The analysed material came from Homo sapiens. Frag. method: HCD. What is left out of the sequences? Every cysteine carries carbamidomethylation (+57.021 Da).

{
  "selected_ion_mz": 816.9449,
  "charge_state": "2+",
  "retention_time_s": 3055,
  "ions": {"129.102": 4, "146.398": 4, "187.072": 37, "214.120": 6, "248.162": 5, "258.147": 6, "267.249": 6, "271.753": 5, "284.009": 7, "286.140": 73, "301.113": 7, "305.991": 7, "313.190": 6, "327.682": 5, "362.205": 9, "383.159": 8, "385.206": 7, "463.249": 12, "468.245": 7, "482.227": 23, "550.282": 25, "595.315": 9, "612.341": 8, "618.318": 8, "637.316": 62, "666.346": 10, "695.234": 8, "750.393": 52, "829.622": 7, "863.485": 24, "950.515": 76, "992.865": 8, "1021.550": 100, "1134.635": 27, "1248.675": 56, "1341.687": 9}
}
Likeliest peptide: GEVVNLASLISSTNTK (very strong)
Theoretical neutral mass: 1631.8730 Da; Explained intensity: 86%; Bond coverage: 13 of 15; Taxon: Homo sapiens; Order not fixed by the main ion series: G1-E2, T15-K16
Labelled peaks: y1-H2O at 129.102; b2 at 187.072; internal-VN at 214.120; y2 at 248.162; a3 at 258.147; b3 at 286.140; y3 at 362.205; b4 at 385.206; y4 at 463.249; b5-NH3 at 482.227; y5 at 550.282; b6-NH3 at 595.315; b6 at 612.341; y6 at 637.316; b7-NH3 at 666.346; y7 at 750.393; y8 at 863.485; y9 at 950.515; y10 at 1021.550; y11 at 1134.635; y12 at 1248.675